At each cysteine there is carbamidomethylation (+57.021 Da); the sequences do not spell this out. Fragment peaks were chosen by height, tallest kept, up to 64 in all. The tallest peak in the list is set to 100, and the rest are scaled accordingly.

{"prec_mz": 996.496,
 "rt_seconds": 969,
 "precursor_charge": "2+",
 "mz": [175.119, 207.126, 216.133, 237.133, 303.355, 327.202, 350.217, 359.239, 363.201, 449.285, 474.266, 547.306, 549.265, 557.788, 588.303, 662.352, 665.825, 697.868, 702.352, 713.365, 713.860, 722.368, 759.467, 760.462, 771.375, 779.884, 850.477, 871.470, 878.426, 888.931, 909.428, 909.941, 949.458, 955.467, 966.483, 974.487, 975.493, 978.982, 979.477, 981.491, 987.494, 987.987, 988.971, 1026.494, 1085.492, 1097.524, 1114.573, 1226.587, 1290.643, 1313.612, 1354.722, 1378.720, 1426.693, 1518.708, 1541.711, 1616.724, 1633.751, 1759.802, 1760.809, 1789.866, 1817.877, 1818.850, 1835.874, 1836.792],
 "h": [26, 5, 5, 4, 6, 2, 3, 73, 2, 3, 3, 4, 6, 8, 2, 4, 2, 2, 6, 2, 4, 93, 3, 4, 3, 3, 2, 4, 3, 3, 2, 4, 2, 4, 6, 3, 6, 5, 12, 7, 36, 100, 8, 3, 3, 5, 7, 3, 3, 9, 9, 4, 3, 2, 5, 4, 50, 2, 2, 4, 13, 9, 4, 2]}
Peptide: SKFADLSEAANRNNDALR
P(correct): 99%
Mods: none | Chemical formula: C82H134N28O30 | Monoisotopic mass: 1990.9821 Da | Matched intensity: 78% | Cleavages seen: 12 of 17 | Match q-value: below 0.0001 | Protein match: Vimentin (VIM, P08670) | Protein's organism: Homo sapiens | Precursor neutral mass: 1990.977 Da | Stretches of unproven order: S1-K2, S7-E8, A10-R12, A16-L17
Identified fragments:
- 175.12: y1+
- 216.13: b2+
- 359.24: y3+
- 363.20: b3+
- 474.27: y4+
- 549.27: b5+
- 557.79: y10++
- 588.30: y5+
- 662.35: b6+
- 665.83: y12++
- 702.35: y6+
- 713.37: y13-H2O++
- 713.86: y13-NH3++
- 722.37: y13++
- 771.38: y14-NH3++
- 779.88: y14++
- 878.43: b8+
- 888.93: y16++
- 909.43: b17++
- 949.46: b9+
- 955.47: y8-NH3+
- 987.49: precursor-H2O++
- 987.99: precursor-NH3++
- 1026.49: y9-NH3+
- 1114.57: y10+
- 1226.59: y11-NH3+
- 1290.64: b12+
- 1313.61: y12-NH3+
- 1426.69: y13-NH3+
- 1518.71: b14+
- 1541.71: y14-NH3+
- 1616.72: b15-NH3+
- 1633.75: b15+
- 1817.88: b17+

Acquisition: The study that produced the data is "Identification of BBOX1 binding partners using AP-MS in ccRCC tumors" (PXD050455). The sample is from Homo sapiens. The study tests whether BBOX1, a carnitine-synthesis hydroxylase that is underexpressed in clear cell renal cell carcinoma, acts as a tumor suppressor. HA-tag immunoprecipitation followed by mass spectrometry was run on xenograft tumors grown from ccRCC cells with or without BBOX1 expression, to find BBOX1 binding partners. Recorded for this sample: material: cell-derived xenograft tumor; extract: HA-agarose immunoprecipitate, tryptic digest. The proteins were cleaved with trypsin. Precursors were fragmented using HCD; instrument: Q Exactive HF.